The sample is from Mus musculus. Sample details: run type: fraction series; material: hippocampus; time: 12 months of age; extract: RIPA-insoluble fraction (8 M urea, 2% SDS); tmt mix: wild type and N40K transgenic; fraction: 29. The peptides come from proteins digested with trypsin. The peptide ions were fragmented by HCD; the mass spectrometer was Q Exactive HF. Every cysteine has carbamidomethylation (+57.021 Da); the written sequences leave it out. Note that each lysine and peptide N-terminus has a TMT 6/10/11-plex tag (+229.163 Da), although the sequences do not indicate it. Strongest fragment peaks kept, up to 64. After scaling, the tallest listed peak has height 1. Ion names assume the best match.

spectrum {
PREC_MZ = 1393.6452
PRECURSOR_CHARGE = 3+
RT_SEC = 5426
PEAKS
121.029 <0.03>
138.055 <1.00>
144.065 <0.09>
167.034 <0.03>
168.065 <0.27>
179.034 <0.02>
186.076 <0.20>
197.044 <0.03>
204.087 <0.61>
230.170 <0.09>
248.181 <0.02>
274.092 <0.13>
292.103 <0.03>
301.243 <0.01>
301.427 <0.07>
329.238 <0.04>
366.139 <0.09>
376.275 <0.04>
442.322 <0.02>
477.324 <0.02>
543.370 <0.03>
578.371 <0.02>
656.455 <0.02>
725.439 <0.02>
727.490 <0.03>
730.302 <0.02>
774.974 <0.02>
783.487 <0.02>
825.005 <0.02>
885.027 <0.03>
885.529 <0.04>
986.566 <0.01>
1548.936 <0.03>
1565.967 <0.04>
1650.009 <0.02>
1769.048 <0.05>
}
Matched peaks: 376.28 -> y1+ | 477.32 -> y2+ | 578.37 -> y3+ | 725.44 -> y4+ | 329.24 -> b1+ | 442.32 -> b2+ | 543.37 -> b3+ | 656.46 -> b4+ | 727.49 -> b5+ | 301.24 -> a1+ | 138.06 -> ox HexNAc fragment | 144.07 -> ox HexNAc fragment | 168.07 -> ox HexNAc-2H2O | 186.08 -> ox HexNAc-H2O | 204.09 -> ox HexNAc | 274.09 -> ox NeuAc-H2O | 292.10 -> ox NeuAc | 366.14 -> ox HexHexNAc | 783.49 -> Y0++ | 885.03 -> Y1++ | 986.57 -> Y2++ | 1565.97 -> Y0+ | 1769.05 -> Y1+ | 230.17 -> intact tag | 885.53 -> Y1++ M+1
Peptide: VLTLAN(+2610.93)FTTK with an M+2 precursor (prob. 90%)
Protein's organism: Mus musculus | Observed mass: 4177.914 Da (M+2 peak)